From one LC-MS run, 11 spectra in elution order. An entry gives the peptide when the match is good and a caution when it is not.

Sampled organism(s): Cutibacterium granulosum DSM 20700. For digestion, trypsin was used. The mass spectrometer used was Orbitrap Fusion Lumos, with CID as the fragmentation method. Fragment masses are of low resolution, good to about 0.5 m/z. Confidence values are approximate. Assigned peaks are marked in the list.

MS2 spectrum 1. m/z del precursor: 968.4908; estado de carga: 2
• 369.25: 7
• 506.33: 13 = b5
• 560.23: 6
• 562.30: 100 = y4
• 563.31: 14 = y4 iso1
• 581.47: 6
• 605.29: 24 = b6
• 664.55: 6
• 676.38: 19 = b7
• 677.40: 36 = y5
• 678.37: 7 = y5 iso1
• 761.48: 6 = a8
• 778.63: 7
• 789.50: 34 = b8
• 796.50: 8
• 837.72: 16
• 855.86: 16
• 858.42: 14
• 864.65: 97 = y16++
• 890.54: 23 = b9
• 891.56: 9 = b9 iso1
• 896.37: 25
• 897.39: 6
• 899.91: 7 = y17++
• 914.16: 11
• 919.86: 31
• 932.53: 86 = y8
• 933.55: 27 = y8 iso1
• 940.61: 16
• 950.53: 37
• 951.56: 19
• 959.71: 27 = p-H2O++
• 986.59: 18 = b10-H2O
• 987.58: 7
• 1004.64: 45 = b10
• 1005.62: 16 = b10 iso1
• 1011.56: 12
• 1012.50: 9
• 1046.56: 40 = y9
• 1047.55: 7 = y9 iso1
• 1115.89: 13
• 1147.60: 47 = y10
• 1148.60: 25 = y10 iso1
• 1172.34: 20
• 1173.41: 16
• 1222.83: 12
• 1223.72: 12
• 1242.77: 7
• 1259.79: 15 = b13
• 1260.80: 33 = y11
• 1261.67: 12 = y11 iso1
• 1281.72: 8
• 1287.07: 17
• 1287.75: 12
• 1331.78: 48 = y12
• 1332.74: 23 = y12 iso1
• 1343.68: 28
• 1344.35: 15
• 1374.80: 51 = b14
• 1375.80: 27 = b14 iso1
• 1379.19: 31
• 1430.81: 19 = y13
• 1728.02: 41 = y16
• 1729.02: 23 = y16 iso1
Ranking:
1. HAPSLVALTNPSAN(+0.98)SYHR 98%

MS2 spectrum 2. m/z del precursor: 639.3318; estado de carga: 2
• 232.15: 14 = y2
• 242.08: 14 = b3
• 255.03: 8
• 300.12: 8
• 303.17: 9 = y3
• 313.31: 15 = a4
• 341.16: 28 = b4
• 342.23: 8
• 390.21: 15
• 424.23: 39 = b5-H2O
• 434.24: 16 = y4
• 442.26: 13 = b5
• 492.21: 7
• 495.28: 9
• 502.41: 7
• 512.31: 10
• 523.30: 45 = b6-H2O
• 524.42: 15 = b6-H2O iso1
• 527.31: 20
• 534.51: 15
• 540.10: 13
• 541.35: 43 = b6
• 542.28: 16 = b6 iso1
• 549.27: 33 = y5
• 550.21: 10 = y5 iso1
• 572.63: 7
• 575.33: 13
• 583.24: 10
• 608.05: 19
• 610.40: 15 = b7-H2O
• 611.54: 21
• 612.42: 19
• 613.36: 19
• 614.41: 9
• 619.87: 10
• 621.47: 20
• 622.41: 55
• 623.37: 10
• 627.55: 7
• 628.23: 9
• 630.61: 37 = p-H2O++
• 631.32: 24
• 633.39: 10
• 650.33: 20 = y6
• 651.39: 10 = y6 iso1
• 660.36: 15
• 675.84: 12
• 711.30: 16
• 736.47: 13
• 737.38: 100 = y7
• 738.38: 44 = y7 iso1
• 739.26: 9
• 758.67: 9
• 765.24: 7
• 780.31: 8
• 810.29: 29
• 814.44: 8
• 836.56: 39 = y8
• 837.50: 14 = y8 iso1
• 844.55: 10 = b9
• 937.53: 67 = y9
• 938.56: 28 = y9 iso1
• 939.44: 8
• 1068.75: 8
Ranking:
1. LGAVTVSTN(+0.98)MAGR 99%

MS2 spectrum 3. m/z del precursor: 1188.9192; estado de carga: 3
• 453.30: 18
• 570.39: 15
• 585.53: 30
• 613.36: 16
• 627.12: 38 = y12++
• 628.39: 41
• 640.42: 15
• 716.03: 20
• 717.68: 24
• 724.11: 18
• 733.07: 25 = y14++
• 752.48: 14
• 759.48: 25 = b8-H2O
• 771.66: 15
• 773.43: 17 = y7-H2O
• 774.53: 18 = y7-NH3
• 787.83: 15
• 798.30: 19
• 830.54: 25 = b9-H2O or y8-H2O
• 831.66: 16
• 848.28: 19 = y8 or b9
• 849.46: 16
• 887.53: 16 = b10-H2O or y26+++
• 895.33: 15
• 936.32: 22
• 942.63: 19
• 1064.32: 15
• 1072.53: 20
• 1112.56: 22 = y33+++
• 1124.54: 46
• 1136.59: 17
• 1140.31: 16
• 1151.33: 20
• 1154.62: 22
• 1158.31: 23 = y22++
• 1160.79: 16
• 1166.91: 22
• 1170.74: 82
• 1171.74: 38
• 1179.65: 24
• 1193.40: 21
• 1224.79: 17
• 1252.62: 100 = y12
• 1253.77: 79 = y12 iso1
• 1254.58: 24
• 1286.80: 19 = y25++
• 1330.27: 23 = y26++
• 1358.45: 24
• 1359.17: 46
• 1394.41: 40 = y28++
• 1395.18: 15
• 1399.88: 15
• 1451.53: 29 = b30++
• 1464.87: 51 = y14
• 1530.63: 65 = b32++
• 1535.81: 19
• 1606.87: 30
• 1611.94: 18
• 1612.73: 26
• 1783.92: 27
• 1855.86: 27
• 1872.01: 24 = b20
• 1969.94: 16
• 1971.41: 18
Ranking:
1. GATIYGTLAGSGISADAHDIVQ(+0.98)PDPSGYGQASAMRK with an M+1 precursor 30%
2. GATIYGTLAGSGISADAHDIVQPDPSGYGQASAMRK with an M+2 precursor 30%
3. GATIYGTLAGSGISADAHDIVQPDPSGYGQ(+0.98)ASAMRK with an M+1 precursor 10%
The 1 Da shift has two readings: isotope or deamidation.

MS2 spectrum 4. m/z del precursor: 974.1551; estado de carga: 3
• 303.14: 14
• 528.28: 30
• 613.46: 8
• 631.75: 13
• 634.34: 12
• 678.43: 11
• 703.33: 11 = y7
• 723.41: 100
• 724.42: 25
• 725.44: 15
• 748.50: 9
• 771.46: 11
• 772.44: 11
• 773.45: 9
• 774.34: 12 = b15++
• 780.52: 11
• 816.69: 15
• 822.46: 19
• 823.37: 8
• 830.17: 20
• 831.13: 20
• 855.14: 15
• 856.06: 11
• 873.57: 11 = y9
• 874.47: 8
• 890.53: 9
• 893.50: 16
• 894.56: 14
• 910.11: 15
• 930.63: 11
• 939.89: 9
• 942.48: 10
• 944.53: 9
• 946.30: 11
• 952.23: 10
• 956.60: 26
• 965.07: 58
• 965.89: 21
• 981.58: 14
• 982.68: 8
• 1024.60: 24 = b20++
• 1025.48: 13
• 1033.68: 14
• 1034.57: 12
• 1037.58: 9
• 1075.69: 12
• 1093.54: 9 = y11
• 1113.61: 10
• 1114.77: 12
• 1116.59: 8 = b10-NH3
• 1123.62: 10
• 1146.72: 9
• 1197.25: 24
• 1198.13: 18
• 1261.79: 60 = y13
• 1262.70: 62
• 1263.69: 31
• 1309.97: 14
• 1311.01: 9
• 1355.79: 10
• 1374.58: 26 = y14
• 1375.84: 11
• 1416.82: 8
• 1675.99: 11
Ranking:
1. EN(+0.98)RAEVYAQAVASGVLPAGYAVDDGAAVR 40%
2. ENRAEVYAQ(+0.98)AVASGVLPAGYAVDDGAAVR 25%
Positional isomers that this scan does not fully resolve.

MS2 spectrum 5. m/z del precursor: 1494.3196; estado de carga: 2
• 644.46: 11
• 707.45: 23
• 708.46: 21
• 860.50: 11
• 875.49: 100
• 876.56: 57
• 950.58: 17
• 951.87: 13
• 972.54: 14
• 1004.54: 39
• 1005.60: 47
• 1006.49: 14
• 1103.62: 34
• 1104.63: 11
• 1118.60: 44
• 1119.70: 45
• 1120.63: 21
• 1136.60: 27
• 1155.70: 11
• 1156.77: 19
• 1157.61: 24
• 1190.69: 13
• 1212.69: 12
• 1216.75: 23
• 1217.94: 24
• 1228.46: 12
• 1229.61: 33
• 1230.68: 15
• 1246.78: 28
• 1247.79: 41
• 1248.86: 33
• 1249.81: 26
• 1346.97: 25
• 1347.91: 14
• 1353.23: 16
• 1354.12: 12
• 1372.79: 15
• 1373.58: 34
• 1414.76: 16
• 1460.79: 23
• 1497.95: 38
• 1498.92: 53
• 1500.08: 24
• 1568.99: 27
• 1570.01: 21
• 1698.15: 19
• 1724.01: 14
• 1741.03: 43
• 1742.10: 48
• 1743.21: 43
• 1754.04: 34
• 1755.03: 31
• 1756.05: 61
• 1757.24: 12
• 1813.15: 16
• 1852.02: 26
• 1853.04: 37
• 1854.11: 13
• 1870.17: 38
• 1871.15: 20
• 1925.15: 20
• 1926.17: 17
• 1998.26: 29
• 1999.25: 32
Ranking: no confident match

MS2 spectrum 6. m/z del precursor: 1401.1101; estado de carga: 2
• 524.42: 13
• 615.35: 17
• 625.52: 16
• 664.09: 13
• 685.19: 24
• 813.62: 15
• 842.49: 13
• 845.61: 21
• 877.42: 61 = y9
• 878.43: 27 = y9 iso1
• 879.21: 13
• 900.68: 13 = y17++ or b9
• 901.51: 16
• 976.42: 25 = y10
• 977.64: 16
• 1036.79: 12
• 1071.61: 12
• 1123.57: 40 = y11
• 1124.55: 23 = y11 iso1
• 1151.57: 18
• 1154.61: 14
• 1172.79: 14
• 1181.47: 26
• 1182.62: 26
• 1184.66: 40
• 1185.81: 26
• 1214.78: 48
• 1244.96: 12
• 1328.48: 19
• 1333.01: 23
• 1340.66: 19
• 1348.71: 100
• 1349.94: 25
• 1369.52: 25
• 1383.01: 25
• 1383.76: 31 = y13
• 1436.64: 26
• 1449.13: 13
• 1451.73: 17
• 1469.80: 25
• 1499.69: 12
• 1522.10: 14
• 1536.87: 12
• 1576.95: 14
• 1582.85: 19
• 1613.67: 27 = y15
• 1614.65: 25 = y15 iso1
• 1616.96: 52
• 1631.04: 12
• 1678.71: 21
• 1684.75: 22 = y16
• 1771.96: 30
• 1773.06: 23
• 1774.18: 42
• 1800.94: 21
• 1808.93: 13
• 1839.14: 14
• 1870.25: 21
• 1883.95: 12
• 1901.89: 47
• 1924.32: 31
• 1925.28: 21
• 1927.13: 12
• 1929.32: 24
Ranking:
1. MGSQVVQAVTDADDMEFVGGVDDGDSR with an M+1 precursor 65%
2. MGSQVVQ(+0.98)AVTDADDMEFVGGVDDGDSR 10%
3. MGSQ(+0.98)VVQAVTDADDMEFVGGVDDGDSR 10%
The 1 Da shift has two readings: isotope or deamidation.

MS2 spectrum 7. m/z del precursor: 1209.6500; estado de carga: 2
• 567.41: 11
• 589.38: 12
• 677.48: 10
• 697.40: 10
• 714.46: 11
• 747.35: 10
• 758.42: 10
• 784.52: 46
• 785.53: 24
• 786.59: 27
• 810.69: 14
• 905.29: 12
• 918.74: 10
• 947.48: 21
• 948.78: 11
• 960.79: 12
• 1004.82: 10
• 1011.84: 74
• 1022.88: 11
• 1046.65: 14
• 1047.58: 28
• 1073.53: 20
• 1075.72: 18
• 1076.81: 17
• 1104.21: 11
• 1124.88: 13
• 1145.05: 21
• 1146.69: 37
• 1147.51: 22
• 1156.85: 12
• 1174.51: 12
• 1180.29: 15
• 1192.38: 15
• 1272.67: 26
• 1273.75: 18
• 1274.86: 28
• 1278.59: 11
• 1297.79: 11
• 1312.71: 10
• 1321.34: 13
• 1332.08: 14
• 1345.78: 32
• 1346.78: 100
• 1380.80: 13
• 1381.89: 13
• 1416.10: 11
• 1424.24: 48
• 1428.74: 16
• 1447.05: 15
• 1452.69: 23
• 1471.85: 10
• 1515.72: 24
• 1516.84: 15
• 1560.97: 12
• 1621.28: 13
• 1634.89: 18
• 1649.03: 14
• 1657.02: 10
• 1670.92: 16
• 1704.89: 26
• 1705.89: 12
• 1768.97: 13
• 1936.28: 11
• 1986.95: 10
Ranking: unidentified

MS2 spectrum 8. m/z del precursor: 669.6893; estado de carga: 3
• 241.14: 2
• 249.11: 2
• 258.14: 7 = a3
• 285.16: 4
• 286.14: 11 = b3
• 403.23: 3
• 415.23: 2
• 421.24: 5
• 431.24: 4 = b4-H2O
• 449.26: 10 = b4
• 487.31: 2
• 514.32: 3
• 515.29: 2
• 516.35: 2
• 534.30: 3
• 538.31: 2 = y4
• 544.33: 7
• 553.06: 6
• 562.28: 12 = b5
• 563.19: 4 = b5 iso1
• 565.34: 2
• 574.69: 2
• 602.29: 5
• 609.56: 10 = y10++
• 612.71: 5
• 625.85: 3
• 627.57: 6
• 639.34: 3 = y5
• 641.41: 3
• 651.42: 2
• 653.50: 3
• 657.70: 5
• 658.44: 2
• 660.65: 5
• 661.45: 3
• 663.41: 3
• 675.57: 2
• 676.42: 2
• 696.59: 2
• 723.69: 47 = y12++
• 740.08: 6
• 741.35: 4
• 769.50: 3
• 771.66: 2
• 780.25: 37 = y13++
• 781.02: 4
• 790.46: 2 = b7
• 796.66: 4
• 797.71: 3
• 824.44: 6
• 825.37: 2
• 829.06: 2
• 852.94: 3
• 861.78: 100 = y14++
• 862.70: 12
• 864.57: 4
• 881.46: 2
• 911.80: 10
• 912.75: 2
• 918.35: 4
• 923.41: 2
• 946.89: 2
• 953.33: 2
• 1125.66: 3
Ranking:
1. N(+0.98)GIYIIDLHQSLTYIDK 90%

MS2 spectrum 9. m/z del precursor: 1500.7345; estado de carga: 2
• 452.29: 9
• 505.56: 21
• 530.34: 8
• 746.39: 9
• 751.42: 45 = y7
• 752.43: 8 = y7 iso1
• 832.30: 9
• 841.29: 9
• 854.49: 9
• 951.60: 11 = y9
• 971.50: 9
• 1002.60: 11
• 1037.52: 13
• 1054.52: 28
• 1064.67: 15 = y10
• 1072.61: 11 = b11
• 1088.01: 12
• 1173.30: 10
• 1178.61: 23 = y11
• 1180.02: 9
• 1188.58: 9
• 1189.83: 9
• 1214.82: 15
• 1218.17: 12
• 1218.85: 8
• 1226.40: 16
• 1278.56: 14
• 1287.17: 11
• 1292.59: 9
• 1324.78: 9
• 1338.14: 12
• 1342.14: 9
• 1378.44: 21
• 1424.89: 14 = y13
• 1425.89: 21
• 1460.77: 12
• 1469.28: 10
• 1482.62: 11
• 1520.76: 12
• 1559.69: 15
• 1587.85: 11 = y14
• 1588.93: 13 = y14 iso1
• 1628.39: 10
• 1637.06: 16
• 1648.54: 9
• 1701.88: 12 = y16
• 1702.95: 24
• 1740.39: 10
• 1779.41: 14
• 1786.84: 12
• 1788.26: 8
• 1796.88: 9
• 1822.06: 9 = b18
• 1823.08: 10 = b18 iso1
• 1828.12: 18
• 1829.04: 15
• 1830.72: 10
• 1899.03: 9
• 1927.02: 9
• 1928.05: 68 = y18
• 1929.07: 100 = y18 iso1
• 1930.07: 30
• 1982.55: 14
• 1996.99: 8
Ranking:
1. LGGTGVATWTQPEGGYFVNLTVMDGTATR with an M+1 precursor 80%
2. LGGTGVATWTQPEGGYFVN(+0.98)LTVMDGTATR 10%
The 1 Da shift has two readings: isotope or deamidation.

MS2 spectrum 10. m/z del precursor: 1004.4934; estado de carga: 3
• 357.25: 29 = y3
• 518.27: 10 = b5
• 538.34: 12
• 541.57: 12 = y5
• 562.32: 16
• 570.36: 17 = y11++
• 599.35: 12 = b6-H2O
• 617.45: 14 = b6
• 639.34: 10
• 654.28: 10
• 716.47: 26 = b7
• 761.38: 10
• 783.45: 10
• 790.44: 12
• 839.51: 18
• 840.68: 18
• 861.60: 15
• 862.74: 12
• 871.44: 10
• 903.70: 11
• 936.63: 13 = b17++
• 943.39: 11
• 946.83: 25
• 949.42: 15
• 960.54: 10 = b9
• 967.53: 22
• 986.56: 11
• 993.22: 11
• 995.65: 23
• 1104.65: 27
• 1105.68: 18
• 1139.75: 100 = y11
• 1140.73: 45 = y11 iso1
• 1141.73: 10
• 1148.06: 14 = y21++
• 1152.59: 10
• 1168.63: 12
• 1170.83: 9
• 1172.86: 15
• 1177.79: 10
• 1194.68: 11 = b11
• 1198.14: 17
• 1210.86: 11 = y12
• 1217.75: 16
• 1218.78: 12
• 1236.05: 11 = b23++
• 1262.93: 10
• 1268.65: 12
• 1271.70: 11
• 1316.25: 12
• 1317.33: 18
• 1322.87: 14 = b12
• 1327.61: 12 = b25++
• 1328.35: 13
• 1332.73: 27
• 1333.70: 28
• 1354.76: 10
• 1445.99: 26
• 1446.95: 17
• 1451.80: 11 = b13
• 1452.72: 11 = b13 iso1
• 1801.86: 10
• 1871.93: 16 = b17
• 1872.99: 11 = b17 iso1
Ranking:
1. TTAMIVVDEAYQEFSDAPDDSAIALLPK with an M+1 precursor 75%
2. TTAMIVVDEAYQ(+0.98)EFSDAPDDSAIALLPK 15%
The 1 Da shift has two readings: isotope or deamidation.

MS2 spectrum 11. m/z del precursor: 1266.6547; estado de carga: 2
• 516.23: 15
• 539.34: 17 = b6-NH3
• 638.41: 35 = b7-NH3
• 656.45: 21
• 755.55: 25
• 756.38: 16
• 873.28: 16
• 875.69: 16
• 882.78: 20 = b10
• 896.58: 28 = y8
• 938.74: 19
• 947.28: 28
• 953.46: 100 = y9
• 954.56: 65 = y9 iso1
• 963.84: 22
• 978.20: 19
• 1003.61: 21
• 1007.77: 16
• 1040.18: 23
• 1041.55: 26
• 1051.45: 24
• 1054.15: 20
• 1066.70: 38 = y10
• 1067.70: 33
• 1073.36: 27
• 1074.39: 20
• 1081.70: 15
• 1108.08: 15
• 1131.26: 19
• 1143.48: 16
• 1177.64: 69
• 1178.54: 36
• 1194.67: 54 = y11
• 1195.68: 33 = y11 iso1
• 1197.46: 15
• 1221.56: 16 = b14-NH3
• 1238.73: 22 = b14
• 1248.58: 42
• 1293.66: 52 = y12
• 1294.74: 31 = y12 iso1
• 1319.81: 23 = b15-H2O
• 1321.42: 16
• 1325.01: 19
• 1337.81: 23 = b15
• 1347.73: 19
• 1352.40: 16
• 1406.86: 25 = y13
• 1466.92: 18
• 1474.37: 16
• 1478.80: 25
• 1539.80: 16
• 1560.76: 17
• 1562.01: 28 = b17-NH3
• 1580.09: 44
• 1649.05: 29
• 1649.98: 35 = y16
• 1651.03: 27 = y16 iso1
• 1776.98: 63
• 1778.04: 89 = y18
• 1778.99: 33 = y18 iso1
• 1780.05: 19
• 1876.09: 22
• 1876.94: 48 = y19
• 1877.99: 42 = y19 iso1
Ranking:
1. EAANGLVVGAGN(+0.98)ALVQIGSETDFVAK with an M+1 precursor 45%
2. EAAN(+0.98)GLVVGAGNALVQ(+0.98)IGSETDFVAK 40%